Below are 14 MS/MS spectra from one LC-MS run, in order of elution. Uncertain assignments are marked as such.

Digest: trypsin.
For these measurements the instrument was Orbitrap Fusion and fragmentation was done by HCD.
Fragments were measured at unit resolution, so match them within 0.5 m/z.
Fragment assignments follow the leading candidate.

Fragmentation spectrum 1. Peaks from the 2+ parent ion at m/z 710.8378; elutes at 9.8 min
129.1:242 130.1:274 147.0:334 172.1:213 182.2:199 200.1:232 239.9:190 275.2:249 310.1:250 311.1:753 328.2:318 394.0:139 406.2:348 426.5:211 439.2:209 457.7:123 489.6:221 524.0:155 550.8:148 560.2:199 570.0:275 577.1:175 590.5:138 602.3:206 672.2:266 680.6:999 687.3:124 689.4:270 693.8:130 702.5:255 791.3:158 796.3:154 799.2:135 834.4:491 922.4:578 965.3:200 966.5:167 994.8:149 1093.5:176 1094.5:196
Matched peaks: 147.0 -> y_1, 275.2 -> y_2, 406.2 -> y_3, 577.1 -> y_4, 834.4 -> y_6, 965.3 -> y_7, 1093.5 -> y_8, 200.1 -> b_2, 328.2 -> b_3, 129.1 -> y_1-H2O, 130.1 -> y_1-NH3, 560.2 -> y_4-NH3, 689.4 -> y_5-NH3, 182.2 -> b_2-H2O, 310.1 -> b_3-H2O, 311.1 -> b_3-NH3, 439.2 -> b_4-NH3, 172.1 -> a_2, 687.3 -> a_6
Peptide call: QAQQMQEK[Carbamyl]MQK - fairly confident
Precursor neutral mass: 1419.661 Da

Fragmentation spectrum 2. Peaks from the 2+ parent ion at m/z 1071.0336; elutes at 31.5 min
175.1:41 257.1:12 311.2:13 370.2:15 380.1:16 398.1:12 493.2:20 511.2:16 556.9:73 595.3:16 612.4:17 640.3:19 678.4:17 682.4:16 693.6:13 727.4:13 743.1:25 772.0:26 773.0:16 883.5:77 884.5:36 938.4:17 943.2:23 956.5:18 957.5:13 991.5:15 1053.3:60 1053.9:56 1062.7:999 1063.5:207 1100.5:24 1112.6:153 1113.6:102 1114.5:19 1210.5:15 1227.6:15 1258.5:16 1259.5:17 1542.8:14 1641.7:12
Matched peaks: 175.1 -> y_1, 612.4 -> y_5, 883.5 -> y_8, 1112.6 -> y_10, 556.9 -> y_10++, 743.1 -> y_13++, 943.2 -> y_17++, 257.1 -> b_2, 1258.5 -> b_11, 311.2 -> b_3-NH3, 398.1 -> b_4-NH3, 511.2 -> b_5-NH3, 640.3 -> b_6-NH3, 884.5 -> y_8 13C, 1113.6 -> y_10 13C
Peptide call: QQASLEEQN[Deamidated]NDALSPAIRR - fairly confident
Precursor neutral mass: 2140.053 Da

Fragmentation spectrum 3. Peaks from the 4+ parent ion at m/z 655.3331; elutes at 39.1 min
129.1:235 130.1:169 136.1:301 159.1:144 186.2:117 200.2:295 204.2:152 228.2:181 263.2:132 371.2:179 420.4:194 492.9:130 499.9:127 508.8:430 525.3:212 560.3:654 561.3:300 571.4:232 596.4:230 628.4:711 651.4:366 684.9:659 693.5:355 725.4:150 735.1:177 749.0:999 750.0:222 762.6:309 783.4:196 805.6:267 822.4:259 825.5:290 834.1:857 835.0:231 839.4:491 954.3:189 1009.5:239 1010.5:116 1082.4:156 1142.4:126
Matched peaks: 204.2 -> y_2, 159.1 -> y_3++, 525.3 -> y_5, 263.2 -> y_5++, 596.4 -> y_6, 725.4 -> y_7, 839.4 -> y_8, 420.4 -> y_8++, 1009.5 -> y_10, 571.4 -> b_9++, 628.4 -> b_10++, 684.9 -> b_11++, 749.0 -> b_12++, 499.9 -> b_12+++, 805.6 -> b_13++, 834.1 -> b_14++, 371.2 -> y_4-NH3, 822.4 -> y_8-NH3, 228.2 -> a_2, 1010.5 -> y_10 13C
Peptide call: VRNNEFN[Deamidated]HENLQLGINEAHALGK - doubtful; else VRNN[Deamidated]EFNHENLQLGINEAHALGK - doubtful; else VRN[Deamidated]NEFNHENLQLGINEAHALGK - doubtful; else VRNNEFNHEN[Deamidated]LQLGINEAHALGK - doubtful
Precursor neutral mass: 2617.303 Da

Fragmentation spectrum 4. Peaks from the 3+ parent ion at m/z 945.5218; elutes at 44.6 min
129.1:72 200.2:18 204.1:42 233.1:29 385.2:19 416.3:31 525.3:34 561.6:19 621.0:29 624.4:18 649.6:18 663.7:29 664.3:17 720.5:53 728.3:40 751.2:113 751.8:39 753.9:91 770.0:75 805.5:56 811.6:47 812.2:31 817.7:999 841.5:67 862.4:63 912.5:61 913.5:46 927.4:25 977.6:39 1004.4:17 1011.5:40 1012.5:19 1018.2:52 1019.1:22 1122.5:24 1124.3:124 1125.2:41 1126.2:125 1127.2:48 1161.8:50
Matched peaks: 1011.5 -> y_9, 720.5 -> y_13++, 862.4 -> y_16++, 129.1 -> y_1-H2O, 817.7 -> y_15-H2O++, 1012.5 -> y_9 13C
Peptide call: ERIQKILATGANVILTTGGIDDMYLK isolated at M+1 - doubtful; else SLPVSGTLEQVASRLSSKVAAEVPHGSK - doubtful; else ERIQKILATGAN[Deamidated]VILTTGGIDDMYLK - doubtful
Precursor neutral mass: 2833.544 Da (M+1 peak)

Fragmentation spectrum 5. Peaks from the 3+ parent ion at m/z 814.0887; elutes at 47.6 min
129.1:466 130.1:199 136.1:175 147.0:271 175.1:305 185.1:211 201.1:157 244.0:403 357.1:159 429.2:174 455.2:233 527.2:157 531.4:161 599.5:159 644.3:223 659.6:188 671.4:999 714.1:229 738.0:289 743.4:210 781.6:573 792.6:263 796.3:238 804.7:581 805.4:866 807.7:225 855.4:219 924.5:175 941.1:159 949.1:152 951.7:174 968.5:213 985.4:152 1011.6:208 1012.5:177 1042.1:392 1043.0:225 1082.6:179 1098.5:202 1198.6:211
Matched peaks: 175.1 -> y_1, 531.4 -> y_5, 644.3 -> y_6, 659.6 -> y_12++, 1042.1 -> y_18++, 1098.5 -> y_19++, 244.0 -> b_2, 357.1 -> b_3, 985.4 -> b_8, 599.5 -> b_15+++, 968.5 -> y_17++ or b_8-NH3, 807.7 -> p-H2O+++, 136.1 -> imm(Y)
Peptide call: DQIFNNPRHPYTQALLSATPR isolated at M+1 - fairly confident
Precursor neutral mass: 2439.244 Da (M+1 peak)

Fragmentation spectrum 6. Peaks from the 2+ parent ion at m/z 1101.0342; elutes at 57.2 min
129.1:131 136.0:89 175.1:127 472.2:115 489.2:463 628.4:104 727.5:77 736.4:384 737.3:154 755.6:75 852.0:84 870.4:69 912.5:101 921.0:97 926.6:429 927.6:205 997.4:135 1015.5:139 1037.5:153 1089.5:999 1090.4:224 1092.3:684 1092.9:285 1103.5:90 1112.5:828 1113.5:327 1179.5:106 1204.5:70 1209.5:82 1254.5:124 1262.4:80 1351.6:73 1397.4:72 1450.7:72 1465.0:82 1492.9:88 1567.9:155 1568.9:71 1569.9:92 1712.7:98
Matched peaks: 175.1 -> y_1, 489.2 -> y_4, 1089.5 -> y_9, 1204.5 -> y_10, 1351.6 -> y_11, 472.2 -> b_4, 997.4 -> b_8, 1112.5 -> b_9, 1712.7 -> b_14, 1015.5 -> y_8-NH3, 921.0 -> y_15-H2O++, 129.1 -> a_1, 1092.3 -> p-H2O++, 1092.9 -> p-NH3++, 136.0 -> imm(Y), 1090.4 -> y_9 13C, 1113.5 -> b_9 13C
Peptide call: RSVESYKFN[Deamidated]GWELDINSR - fairly confident
Precursor neutral mass: 2200.054 Da

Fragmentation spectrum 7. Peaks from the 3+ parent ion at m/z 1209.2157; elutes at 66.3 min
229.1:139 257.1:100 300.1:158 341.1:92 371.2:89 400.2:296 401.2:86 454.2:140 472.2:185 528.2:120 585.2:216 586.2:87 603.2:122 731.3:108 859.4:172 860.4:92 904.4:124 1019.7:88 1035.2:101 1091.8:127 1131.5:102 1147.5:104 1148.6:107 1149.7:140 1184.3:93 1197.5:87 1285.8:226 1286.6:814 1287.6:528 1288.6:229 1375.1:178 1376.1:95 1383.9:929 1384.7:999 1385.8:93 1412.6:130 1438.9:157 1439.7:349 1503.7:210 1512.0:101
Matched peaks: 400.2 -> y_3, 528.2 -> y_4, 904.4 -> y_7, 1147.5 -> y_9, 1412.6 -> y_11, 1035.2 -> y_16++, 1091.8 -> y_17++, 1184.3 -> y_19++, 1285.8 -> y_21++, 1383.9 -> y_23++, 1512.0 -> y_25++, 229.1 -> b_2, 300.1 -> b_3, 371.2 -> b_4, 472.2 -> b_5, 603.2 -> b_6, 731.3 -> b_7, 859.4 -> b_8, 454.2 -> b_5-H2O, 585.2 -> b_6-H2O, 1375.1 -> y_23-NH3++ or y_23-H2O++, 401.2 -> y_3 13C, 586.2 -> b_6-H2O 13C, 860.4 -> b_8 13C
Peptide call: LDAATMQQPVSDADLQSYYDQHQDQFTQPQR isolated at M+1 - fairly confident
Precursor neutral mass: 3624.625 Da (M+1 peak)

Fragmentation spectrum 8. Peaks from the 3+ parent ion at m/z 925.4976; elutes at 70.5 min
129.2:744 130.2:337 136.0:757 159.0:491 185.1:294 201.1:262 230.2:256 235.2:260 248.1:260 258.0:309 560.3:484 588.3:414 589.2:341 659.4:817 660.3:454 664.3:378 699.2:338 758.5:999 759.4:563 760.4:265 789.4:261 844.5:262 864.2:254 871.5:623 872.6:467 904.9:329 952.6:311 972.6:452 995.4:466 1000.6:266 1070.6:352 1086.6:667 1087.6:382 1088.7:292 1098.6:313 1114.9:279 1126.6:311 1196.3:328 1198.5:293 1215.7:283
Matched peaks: 248.1 -> y_2, 588.3 -> y_6, 659.4 -> y_7, 758.5 -> y_8, 871.5 -> y_9, 972.6 -> y_10, 1086.6 -> y_11, 258.0 -> b_2, 699.2 -> b_12++, 844.5 -> b_14++, 129.2 -> y_1-H2O, 230.2 -> y_2-H2O or a_2, 1198.5 -> b_22-NH3++ or b_22-H2O++, 136.0 -> imm(Y), 159.0 -> imm(W), 660.3 -> y_7 13C, 759.4 -> y_8 13C, 1087.6 -> y_11 13C
Peptide call: WAKPKELEDLEGYQNTIVAGGLITK isolated at M+1 - tentative; else WAKPKELEDLEGYQN[Deamidated]TIVAGGLITK - doubtful
Precursor neutral mass: 2773.471 Da (M+1 peak)

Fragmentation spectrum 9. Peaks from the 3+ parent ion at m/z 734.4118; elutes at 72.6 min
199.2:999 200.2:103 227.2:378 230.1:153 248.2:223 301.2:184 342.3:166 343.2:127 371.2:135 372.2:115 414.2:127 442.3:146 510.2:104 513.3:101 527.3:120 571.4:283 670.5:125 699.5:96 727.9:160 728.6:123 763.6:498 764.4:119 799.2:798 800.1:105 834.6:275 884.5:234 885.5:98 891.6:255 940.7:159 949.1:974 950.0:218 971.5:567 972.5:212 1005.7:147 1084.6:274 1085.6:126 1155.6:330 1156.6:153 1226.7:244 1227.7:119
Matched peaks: 728.6 -> y_13++, 971.5 -> y_18++, 799.2 -> b_16++, 513.3 -> b_11-H2O++
Peptide call: MGADLLGSVQAKVQKALDVTR isolated at M+1 - doubtful
Precursor neutral mass: 2200.214 Da (M+1 peak)

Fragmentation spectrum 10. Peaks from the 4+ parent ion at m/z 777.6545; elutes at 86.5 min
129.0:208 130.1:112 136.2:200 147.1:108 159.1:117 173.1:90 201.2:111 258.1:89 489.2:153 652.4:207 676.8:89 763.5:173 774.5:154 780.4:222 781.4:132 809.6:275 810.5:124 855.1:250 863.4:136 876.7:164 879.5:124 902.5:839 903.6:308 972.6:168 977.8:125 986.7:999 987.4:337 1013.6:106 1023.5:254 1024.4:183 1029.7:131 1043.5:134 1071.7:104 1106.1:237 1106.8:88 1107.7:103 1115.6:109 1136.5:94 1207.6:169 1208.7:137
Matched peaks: 147.1 -> y_1, 489.2 -> y_4, 652.4 -> y_5, 780.4 -> y_6, 879.5 -> y_7, 1023.5 -> y_9, 1136.5 -> y_10, 1207.6 -> y_11, 201.2 -> b_2, 863.4 -> b_7, 809.6 -> b_13++, 902.5 -> b_14++, 986.7 -> b_16++, 1043.5 -> b_17++, 1071.7 -> b_18++, 129.0 -> y_1-H2O, 258.1 -> y_2-NH3, 1106.1 -> b_19-H2O++, 173.1 -> a_2, 136.2 -> imm(Y), 159.1 -> imm(W), 781.4 -> y_6 13C, 1024.4 -> y_9 13C, 1208.7 -> y_11 13C
Peptide call: SLN[Deamidated]RIYDQMLRPEWPALGSVQYTIQK - fairly confident
Precursor neutral mass: 3106.589 Da

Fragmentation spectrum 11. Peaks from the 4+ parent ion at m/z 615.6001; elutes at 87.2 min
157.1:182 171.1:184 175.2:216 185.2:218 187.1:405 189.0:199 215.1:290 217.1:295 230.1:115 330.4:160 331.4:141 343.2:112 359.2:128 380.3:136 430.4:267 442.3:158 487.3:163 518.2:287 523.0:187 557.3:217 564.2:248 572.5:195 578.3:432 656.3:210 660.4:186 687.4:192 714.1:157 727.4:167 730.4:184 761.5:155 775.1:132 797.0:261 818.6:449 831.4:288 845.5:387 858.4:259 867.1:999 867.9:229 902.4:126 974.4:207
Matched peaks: 175.2 -> y_1, 974.4 -> y_8, 818.6 -> y_15++, 867.1 -> y_16++, 578.3 -> y_16+++, 902.4 -> y_17++, 215.1 -> b_2, 557.3 -> b_5, 656.3 -> b_6, 727.4 -> b_7, 157.1 -> y_1-H2O, 187.1 -> a_2
Peptide call: TLLTQVAPPGVTAHVVDVAK[Carbamyl]MIR - doubtful
Precursor neutral mass: 2458.371 Da

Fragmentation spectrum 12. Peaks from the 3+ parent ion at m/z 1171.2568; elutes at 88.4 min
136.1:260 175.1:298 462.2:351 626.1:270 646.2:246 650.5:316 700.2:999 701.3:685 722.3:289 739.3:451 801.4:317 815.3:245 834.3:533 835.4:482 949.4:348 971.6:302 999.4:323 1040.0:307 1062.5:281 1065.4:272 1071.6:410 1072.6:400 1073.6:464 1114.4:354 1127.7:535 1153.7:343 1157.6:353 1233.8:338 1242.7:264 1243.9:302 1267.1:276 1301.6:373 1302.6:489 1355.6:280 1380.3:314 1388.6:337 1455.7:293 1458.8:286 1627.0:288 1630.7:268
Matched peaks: 175.1 -> y_1, 834.3 -> y_7, 1062.5 -> y_9, 815.3 -> y_14++, 626.1 -> b_6, 739.3 -> b_7, 999.4 -> b_9, 650.5 -> b_12++, 700.2 -> b_13++, 1388.6 -> b_26++, 722.3 -> b_7-NH3, 136.1 -> imm(Y)
Peptide call: IGDRIAIMQ[Deamidated]NGEVVQVGTPDEILNNPANDYVR - tentative; else IGDRIAIMQN[Deamidated]GEVVQVGTPDEIINNPANDYVR - doubtful; else IGDRIAIMQ[Deamidated]NGEVVQVGTPDEIINNPANDYVR - doubtful
Precursor neutral mass: 3510.749 Da

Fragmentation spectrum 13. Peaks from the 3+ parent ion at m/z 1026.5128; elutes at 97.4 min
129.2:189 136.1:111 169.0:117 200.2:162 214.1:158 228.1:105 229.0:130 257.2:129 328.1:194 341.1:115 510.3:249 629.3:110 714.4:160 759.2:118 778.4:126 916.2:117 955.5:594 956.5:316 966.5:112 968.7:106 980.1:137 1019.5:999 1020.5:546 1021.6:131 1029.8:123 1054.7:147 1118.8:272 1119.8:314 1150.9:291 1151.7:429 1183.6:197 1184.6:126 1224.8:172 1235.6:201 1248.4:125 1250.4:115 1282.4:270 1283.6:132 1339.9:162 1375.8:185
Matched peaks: 341.1 -> y_5++, 778.4 -> y_6, 1019.5 -> y_9, 510.3 -> y_9++, 1118.8 -> y_10, 1151.7 -> y_20++, 1282.4 -> y_22++, 1375.8 -> y_24++, 955.5 -> y_25+++, 214.1 -> b_2, 328.1 -> b_3, 200.2 -> b_4++, 629.3 -> b_6, 1248.4 -> b_11, 916.2 -> b_16++, 1029.8 -> b_18++, 1150.9 -> b_21++, 759.2 -> b_7-NH3, 980.1 -> y_17-H2O++ or b_17++, 1020.5 -> y_9 13C
Peptide call: VNNADDFPN[Deamidated]LFRQVQAEVPGSPIFVM[Oxidation]R - doubtful; else VNNADDFPNLFRQVQ[Deamidated]AEVPGSPIFVM[Oxidation]R - doubtful; else VNNADDFPNLFRQ[Deamidated]VQAEVPGSPIFVM[Oxidation]R - doubtful; else VNNADDFPNLFRQVQAEVPGSPIFVM[Oxidation]R isolated at M+1 - doubtful
Precursor neutral mass: 3076.517 Da

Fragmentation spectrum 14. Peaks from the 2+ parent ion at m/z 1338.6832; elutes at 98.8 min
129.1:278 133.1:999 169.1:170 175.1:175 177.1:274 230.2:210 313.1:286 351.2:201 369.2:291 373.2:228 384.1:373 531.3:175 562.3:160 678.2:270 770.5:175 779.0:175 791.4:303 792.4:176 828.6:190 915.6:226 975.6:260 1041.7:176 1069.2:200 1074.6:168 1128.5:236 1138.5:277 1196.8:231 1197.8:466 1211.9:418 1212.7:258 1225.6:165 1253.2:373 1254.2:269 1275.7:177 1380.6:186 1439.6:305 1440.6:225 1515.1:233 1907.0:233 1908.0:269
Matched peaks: 175.1 -> y_1, 373.2 -> y_3, 531.3 -> y_5, 678.2 -> y_6, 791.4 -> y_7, 975.6 -> y_9, 1253.2 -> y_11, 1439.6 -> y_13, 1907.0 -> y_17, 1138.5 -> y_21++, 230.2 -> b_2, 770.5 -> b_8, 313.1 -> b_3-H2O, 384.1 -> b_4-H2O, 792.4 -> y_7 13C, 1254.2 -> y_11 13C, 1440.6 -> y_13 13C, 1908.0 -> y_17 13C
Peptide call: TQTAPVATPQELAN[Deamidated]YDAIIFGTPTR - fairly confident
Precursor neutral mass: 2675.352 Da